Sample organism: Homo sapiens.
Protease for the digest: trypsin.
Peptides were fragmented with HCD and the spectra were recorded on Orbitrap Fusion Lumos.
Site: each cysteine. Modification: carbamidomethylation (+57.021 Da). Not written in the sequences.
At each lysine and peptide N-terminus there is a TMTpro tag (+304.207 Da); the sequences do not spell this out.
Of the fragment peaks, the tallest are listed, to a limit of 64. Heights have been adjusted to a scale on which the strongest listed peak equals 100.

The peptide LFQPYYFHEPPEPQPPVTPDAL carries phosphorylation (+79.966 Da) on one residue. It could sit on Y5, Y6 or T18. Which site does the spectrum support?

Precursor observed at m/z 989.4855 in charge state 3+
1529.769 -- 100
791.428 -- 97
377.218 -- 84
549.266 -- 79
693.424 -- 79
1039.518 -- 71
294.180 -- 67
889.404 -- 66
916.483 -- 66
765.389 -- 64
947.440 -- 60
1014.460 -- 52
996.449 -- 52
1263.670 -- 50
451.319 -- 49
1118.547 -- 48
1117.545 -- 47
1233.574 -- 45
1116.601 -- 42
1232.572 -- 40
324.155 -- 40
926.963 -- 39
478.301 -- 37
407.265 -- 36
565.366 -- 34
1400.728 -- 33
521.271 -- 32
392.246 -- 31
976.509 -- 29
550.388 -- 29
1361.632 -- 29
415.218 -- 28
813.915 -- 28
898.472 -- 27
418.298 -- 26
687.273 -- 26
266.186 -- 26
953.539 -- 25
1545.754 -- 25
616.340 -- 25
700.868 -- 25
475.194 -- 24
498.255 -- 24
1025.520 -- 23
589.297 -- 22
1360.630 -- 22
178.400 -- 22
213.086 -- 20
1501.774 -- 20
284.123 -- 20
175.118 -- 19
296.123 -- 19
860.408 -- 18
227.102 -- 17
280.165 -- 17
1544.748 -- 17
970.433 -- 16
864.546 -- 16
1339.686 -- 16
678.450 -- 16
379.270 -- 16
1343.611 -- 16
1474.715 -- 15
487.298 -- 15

Supporting ion data: y8 at 889.404, b14²⁺ at 1039.518 and b9 at 1529.769. Fit: T18, not Y6. There is a fit between y8 at 889.404, b14²⁺ at 1039.518 and b9 at 1529.769 and T18, and none between y8 at 889.404, b14²⁺ at 1039.518 and b9 at 1529.769 and Y5. Site assignment: T18 (LFQPYYFHEPPEPQPPVT[Phospho]PDAL).

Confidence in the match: confident, 99%
Fragment annotation: 1529.77 = b9 | 791.43 = y8-H3PO4 | 549.27 = int(PPEPQ) | 693.42 = b3 | 1039.52 = b14²⁺ | 294.18 = int(PPV) | 889.40 = y8 | 765.39 = b9²⁺ | 1263.67 = b7 | 1116.60 = b6 | 324.16 = int(EPP) | 926.96 = b12²⁺ | 565.37 = b2 | 1400.73 = b8 | 415.22 = y4 | 813.92 = b10²⁺ | 418.30 = b1 | 687.27 = int(PPVT[Phospho]PD) | 953.54 = b5 | 700.87 = b8²⁺ | 475.19 = int(PPVT[Phospho]) | 498.26 = y5-H3PO4 | 1501.77 = a9 | 284.12 = int(PDA) | 1339.69 = y13-H3PO4